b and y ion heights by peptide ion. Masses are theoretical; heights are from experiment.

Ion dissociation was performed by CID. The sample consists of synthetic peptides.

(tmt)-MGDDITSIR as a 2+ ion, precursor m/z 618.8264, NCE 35
(175.119 2) "y1"
(288.203 2) "y2"
(361.211 7) "b1"
(375.235 3) "y3"
(418.232 2) "b2"
(476.283 3) "y4"
(533.259 50) "b3"
(589.367 97) "y5"
(648.286 100) "b4"
(704.394 44) "y6"
(761.370 11) "b5"
(819.421 3) "y7"
(862.418 9) "b6"
(876.442 16) "y8"
(949.450 12) "b7"
(1062.534 9) "b8"

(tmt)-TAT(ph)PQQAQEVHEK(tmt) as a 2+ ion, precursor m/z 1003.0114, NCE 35
(331.218 4) "b1"
(376.276 16) "y1"
(402.255 7) "b2"
(505.318 9) "y2"
(583.269 8) "b3"
(642.377 10) "y3"
(711.881 7) "y10(2+)"
(741.446 17) "y4"
(750.856 4) "b11(2+)"
(802.388 2) "y11(2+)"
(808.380 4) "b5"
(815.377 10) "b12(2+)"
(837.906 6) "y12(2+)"
(870.488 6) "y5"
(936.439 12) "b6"
(1069.584 7) "y7"
(1197.642 6) "y8"
(1264.577 5) "b9"
(1325.701 1) "y9"
(1363.646 4) "b10"
(1422.754 100) "y10"
(1500.705 2) "b11"
(1629.747 5) "b12"

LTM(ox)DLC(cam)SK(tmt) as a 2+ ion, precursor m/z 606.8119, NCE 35
(215.139 1) "b2"
(362.174 2) "b3"
(376.276 36) "y1"
(426.228 2) "y5(2+)"
(463.308 49) "y2"
(477.201 15) "b4"
(499.746 28) "y6(2+)"
(550.270 11) "y7(2+)"
(590.285 33) "b5"
(623.338 100) "y3"
(736.422 17) "y4"
(750.316 18) "b6"
(837.348 6) "b7"
(851.449 22) "y5"
(998.485 4) "y6"

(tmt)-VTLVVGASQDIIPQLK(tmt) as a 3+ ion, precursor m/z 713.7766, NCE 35
(329.239 6) "b1"
(357.739 96) "y4(2+)"
(376.276 91) "y1"
(414.281 17) "y5(2+)"
(430.286 6) "b2"
(470.823 6) "y6(2+)"
(489.360 100) "y2"
(528.337 4) "y7(2+)"
(543.370 17) "b3"
(592.366 8) "y8(2+)"
(617.418 25) "y3"
(635.882 2) "y9(2+)"
(642.439 74) "b4"
(671.401 13) "y10(2+)"
(699.911 19) "y11(2+)"
(741.507 53) "b5"
(749.446 4) "y12(2+)"
(798.529 9) "b6"
(827.555 42) "y5"
(855.522 2) "y14(2+)"
(869.566 62) "b7"
(906.046 8) "y15(2+)"
(940.639 9) "y6"
(956.598 15) "b8"
(1055.666 8) "y7"
(1084.656 9) "b9"
(1199.683 30) "b10"
(1270.757 4) "y9"
(1312.767 11) "b11"
(1425.851 43) "b12"

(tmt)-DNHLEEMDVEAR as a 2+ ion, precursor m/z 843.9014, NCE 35
(246.156 18) "y2"
(345.197 21) "b1"
(375.199 2) "y3"
(459.240 14) "b2"
(474.267 66) "y4"
(484.238 11) "b6(2+)"
(489.713 3) "y8(2+)"
(546.255 2) "y9(2+)"
(549.758 3) "b7(2+)"
(589.294 8) "y5"
(596.299 29) "b3"
(607.271 37) "b8(2+)"
(614.785 4) "y10(2+)"
(656.806 9) "b9(2+)"
(671.806 6) "y11(2+)"
(709.383 30) "b4"
(720.334 25) "y6"
(721.327 17) "b10(2+)"
(756.846 6) "b11(2+)"
(849.377 9) "y7"
(967.468 26) "b6"
(978.420 29) "y8"
(1091.504 23) "y9"
(1098.509 12) "b7"
(1213.536 100) "b8"
(1228.563 17) "y10"
(1312.604 11) "b9"
(1342.606 28) "y11"
(1441.647 38) "b10"
(1512.684 12) "b11"

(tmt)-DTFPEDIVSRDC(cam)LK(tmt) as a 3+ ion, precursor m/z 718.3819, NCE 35
(345.197 8) "b1"
(376.276 13) "y1"
(446.245 6) "b2"
(460.763 1) "y5(2+)"
(489.360 7) "y2"
(504.279 2) "y6(2+)"
(553.813 3) "y7(2+)"
(593.313 16) "b3"
(610.355 100) "y8(2+)"
(649.390 19) "y3"
(667.869 15) "y9(2+)"
(690.366 7) "b4"
(695.364 5) "b10(2+)"
(732.390 1) "y10(2+)"
(752.878 22) "b11(2+)"
(764.417 11) "y4"
(780.916 13) "y11(2+)"
(819.409 10) "b5"
(832.893 6) "b12(2+)"
(854.451 10) "y12(2+)"
(889.435 6) "b13(2+)"
(904.974 16) "y13(2+)"
(920.518 1) "y5"
(934.436 46) "b6"
(1007.551 1) "y6"
(1047.520 6) "b7"
(1146.588 3) "b8"
(1219.703 1) "y8"

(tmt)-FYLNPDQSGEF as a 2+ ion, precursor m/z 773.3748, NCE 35
(295.129 4) "y2"
(352.150 2) "y3"
(377.239 15) "b1"
(439.182 20) "y4"
(540.302 30) "b2"
(567.241 13) "y5"
(653.386 100) "b3"
(682.268 83) "y6"
(767.429 41) "b4"
(779.321 4) "y7"
(864.482 2) "b5"
(893.364 35) "y8"
(979.509 24) "b6"
(1006.448 6) "y9"
(1107.567 87) "b7"
(1169.511 7) "y10"
(1194.599 19) "b8"
(1251.621 9) "b9"
(1380.663 6) "b10"

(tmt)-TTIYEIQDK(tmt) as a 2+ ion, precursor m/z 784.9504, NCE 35
(331.218 15) "b1"
(376.276 87) "y1"
(431.248 2) "y5(2+)"
(432.266 19) "b2"
(491.303 15) "y2"
(545.350 28) "b3"
(619.361 27) "y3"
(708.413 30) "b4"
(732.445 32) "y4"
(837.456 36) "b5"
(861.488 18) "y5"
(950.540 24) "b6"
(1024.551 48) "y6"
(1078.598 15) "b7"
(1137.635 16) "y7"
(1193.625 100) "b8"
(1238.683 23) "y8"

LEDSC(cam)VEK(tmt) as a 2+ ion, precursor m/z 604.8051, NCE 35
(243.134 7) "b2"
(358.161 9) "b3"
(376.276 70) "y1"
(382.712 5) "y4(2+)"
(426.228 5) "y5(2+)"
(445.193 10) "b4"
(483.742 11) "y6(2+)"
(505.318 100) "y2"
(548.263 9) "y7(2+)"
(704.292 32) "b6"
(764.417 22) "y4"
(833.335 19) "b7"
(851.449 14) "y5"
(966.476 29) "y6"

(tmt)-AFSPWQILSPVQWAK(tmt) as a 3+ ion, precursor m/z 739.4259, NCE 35
(301.207 3) "b1"
(376.276 62) "y1"
(381.229 7) "y4(2+)"
(447.313 80) "y2"
(448.276 17) "b2"
(479.290 55) "y6(2+)"
(522.806 41) "y7(2+)"
(535.308 9) "b3"
(579.348 12) "y8(2+)"
(632.361 9) "b4"
(633.392 58) "y3"
(635.890 8) "y9(2+)"
(699.919 8) "y10(2+)"
(761.451 29) "y4"
(818.440 7) "b5"
(841.485 1) "y12(2+)"
(860.519 9) "y5"
(885.001 4) "y13(2+)"
(946.498 24) "b6"
(957.572 100) "y6"
(958.535 45) "y14(2+)"
(1044.604 59) "y7"
(1059.583 17) "b7"
(1157.688 8) "y8"
(1172.667 37) "b8"
(1259.699 53) "b9"
(1455.820 4) "b11"